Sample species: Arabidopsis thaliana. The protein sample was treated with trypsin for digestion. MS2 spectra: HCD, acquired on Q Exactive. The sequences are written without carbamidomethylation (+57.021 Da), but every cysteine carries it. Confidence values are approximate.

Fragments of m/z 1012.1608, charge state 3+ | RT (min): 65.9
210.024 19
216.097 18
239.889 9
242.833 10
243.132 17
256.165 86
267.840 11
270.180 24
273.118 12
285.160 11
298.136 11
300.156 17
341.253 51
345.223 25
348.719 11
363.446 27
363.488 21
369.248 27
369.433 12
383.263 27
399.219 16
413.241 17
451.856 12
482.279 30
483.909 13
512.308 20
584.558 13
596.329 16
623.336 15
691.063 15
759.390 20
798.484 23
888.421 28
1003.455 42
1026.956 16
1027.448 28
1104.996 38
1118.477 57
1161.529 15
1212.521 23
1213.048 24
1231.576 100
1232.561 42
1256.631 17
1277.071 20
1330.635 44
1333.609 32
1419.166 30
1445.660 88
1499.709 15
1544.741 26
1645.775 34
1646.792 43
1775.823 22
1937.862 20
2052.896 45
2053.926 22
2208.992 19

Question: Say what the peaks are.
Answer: y3 = 345.223; y4 = 482.279; y5 = 596.329; y6 = 759.390; y7 = 888.421; y8 = 1003.455; y9 = 1118.477; y10 = 1231.576; y11 = 1330.635; y12 = 1445.660; y13 = 1544.741; y14 = 1645.775; y16 = 1937.862; y17 = 2052.896; y17^2+ = 1026.956; y19 = 2208.992; y19^2+ = 1104.996; y22^2+ = 1277.071; y23^2+ = 1333.609; b3 = 256.165; b4 = 369.248; a4 = 341.253; internal SQ = 216.097; internal LE = 243.132; internal VGI = 270.180; internal SQG = 273.118; internal VGIL = 383.263

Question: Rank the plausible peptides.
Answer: VVGILESQGVDYETVDVLDDEYNHGLR - very high

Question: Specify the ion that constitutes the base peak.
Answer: m/z 1231.576 is labelled y10, which refers to the last 10 residues (LDDEYNHGLR), charge 1+.

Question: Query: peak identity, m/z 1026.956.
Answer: Identity of m/z 1026.956: y17^2+ - the last 17 residues (DYETVDVLDDEYNHGLR), charge 2+.